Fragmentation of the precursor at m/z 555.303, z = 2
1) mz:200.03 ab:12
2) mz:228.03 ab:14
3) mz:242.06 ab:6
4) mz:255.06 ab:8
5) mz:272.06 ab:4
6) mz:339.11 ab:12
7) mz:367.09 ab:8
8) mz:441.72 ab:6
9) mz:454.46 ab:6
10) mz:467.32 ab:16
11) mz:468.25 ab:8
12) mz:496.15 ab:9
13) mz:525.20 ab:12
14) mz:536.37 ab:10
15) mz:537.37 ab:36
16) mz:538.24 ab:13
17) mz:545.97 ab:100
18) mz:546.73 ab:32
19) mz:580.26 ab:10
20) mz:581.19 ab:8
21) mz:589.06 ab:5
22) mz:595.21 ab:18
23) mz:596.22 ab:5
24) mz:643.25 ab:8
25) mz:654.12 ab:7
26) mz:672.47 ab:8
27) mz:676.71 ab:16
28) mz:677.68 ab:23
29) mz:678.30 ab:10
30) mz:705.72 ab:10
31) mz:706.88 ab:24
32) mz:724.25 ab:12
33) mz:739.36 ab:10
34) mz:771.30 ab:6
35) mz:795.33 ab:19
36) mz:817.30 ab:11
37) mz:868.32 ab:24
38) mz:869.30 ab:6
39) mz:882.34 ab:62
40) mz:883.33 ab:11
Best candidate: NLSSQLQTGR(+6) (0.99)
Modifications: a heavy SILAC label on R10
Molecular formula: C38[13C]6H78N16O17
Monoisotopic mass: 1108.5932 Da
Share of listed intensity explained: 44%
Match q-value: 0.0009
Order not shown by the fragments: N1-L2, S4-Q5, T8-R10
Ions assigned: {"545.97": "precursor-H2O(2+)", "882.34": "y8", "795.33": "y7", "467.32": "y4", "228.03": "b2", "339.11": "y3", "200.03": "a2", "883.33": "y8 M+1", "580.26": "y5", "643.25": "b6", "771.30": "b7", "441.72": "y8(2+)"}

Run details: Material from Homo sapiens was analysed. SILAC-labelled 293T cells transfected with tagged constructs; streptavidin affinity purification; pooled samples on SDS-PAGE, in-gel trypsin digestion; nanoLC C18 reversed phase, Orbitrap Velos Pro, data-dependent Top20 CID. Sample conditions: strain: 293T; material: cell lysate; extract: streptavidin affinity purification. Digest: trypsin. Instrument | LTQ Orbitrap Velos. Fragments were measured at unit resolution, so match them within 0.5 m/z.